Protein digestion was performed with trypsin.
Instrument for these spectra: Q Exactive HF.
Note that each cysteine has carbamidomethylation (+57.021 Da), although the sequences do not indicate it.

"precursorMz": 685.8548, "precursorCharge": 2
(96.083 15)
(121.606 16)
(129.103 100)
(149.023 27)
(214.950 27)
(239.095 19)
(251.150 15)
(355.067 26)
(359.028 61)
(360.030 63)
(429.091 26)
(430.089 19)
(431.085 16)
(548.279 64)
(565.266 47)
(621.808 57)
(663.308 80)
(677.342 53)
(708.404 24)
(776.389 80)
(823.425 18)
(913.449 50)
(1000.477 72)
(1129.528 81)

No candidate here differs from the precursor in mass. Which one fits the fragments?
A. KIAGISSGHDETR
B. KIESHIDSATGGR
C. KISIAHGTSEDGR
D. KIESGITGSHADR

Best fit: B

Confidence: very high
Assignments:
548.279 y6
663.308 y7
776.389 y8
913.449 y9
1000.477 y10
1129.528 y11
565.266 y11^2
621.808 y12^2
708.404 b6
823.425 b7
677.342 precursor-17^2
251.150 HI internal